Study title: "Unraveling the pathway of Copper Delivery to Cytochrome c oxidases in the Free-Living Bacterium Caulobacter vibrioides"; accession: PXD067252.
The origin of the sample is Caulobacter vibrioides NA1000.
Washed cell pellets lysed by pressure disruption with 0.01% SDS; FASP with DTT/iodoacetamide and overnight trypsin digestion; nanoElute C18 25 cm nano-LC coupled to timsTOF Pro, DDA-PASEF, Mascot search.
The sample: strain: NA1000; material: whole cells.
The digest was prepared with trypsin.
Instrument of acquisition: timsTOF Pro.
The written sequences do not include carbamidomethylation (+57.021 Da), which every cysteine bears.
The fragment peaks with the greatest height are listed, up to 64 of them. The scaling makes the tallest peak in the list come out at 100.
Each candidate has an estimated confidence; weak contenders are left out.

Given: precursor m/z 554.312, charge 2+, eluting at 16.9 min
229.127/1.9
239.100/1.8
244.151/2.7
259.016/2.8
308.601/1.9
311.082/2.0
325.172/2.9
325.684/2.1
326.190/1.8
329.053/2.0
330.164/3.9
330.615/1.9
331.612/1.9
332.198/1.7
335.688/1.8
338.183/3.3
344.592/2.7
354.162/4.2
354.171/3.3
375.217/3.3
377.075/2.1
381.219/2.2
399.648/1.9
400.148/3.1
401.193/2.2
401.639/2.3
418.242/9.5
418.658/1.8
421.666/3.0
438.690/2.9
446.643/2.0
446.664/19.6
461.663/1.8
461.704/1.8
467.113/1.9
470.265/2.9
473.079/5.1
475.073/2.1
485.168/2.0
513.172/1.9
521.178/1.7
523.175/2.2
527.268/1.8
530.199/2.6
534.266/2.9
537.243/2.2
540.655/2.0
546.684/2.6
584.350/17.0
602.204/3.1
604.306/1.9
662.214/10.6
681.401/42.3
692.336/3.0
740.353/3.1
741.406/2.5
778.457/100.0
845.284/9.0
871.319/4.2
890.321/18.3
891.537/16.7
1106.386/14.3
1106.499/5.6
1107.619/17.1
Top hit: TDLPPPRPSK (prob. 90%)
Calculated mass: 1106.6084 Da | Share of listed intensity explained: 46% | Backbone bonds with an ion: 4 of 9 | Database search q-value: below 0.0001 | Protein's organism: Caulobacter vibrioides | Observed mass: 1106.609 Da
Assigned peaks: 778.457 -> y(7), 681.401 -> y(6), 584.350 -> y(5), 891.537 -> y(8), 330.164 -> b(3), 470.265 -> y(4)-NH3, 381.219 -> y(7)-NH3²⁺, 332.198 -> y(6)-H2O²⁺